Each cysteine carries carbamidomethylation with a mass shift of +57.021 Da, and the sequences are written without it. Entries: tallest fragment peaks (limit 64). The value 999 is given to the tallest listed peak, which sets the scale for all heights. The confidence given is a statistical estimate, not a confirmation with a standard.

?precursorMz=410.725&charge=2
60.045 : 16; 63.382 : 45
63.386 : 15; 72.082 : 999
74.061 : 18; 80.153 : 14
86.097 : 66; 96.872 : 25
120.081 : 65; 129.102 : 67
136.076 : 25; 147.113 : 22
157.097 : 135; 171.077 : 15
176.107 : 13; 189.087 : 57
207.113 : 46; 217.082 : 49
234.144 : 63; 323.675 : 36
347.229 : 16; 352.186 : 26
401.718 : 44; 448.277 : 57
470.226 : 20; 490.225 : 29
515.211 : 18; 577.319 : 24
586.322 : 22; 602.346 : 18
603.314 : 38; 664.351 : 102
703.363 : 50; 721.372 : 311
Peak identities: immonium S at 60.05 | immonium V at 72.08 | immonium T at 74.06 | immonium L/I at 86.10 | a2 at 129.10 | y1 at 147.11 | b2 at 157.10 | internal-SE-CO at 189.09 | internal-SE at 217.08 | y2 at 234.14 | y6-H2O 2+ at 323.68 | y3 at 347.23 | y7-H2O 2+ at 352.19 | parent-H2O 2+ at 401.72 | y4 at 448.28 | y5 at 577.32 | y6 at 664.35 | y7-H2O at 703.36 | y7 at 721.37
Sequences that fit:
* VGSETLSK - 0.99
Calculated mass: 819.4338 Da
Share of listed intensity explained: 84%
Bond coverage: 7 of 7
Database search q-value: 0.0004
Residues whose order the peaks leave open: none

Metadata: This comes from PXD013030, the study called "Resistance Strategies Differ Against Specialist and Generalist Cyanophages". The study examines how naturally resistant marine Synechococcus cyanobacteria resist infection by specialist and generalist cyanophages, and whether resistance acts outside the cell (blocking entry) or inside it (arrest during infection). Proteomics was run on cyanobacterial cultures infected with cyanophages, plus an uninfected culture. The sample: organism: Synechococcus; treatment: cyanophage infection. Cleavage enzyme: trypsin. The instrument was Q Exactive, and the fragmentation method was HCD.